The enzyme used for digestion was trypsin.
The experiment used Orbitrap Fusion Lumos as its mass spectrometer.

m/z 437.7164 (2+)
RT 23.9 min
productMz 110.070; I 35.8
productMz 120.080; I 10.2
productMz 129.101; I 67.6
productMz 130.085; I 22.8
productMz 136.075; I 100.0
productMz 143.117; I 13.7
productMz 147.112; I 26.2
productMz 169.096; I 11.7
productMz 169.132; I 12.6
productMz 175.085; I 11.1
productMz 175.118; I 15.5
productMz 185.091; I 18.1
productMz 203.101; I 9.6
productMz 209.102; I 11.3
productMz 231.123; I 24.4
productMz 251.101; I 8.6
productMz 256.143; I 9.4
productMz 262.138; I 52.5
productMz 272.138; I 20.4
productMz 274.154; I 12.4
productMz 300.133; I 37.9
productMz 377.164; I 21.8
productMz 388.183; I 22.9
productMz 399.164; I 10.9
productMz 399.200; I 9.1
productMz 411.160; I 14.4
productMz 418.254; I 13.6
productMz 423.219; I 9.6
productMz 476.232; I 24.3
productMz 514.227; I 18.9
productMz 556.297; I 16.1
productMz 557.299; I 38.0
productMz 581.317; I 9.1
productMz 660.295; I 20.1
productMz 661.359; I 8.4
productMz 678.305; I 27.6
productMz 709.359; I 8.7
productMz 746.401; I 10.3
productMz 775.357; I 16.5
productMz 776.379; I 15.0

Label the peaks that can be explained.
129.101 [y1-H2O]; 130.085 [y1-NH3]; 147.112 [y1]; 169.132 [a2]; 262.138 [y2]; 377.164 [y3]; 388.183 [y6(2+)]; 399.200 [b3]; 476.232 [y4]; 514.227 [int. PW(ox)VD]; 660.295 [y5-H2O]; 678.305 [y5]; 775.357 [y6]

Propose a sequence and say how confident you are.
VPW(ox)VDDK
Assignment confidence: 0.90
Also possible: none

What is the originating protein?
Glutamate dehydrogenase (Fjoh_0708, A5FM33), residues 63 to 69.

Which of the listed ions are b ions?
b3.

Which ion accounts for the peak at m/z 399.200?
The signal at m/z 399.200 corresponds to b3, namely the first 3 residues (VPW), charge 1+.

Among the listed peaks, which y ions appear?
y1, y2, y3, y4, y5 and y6.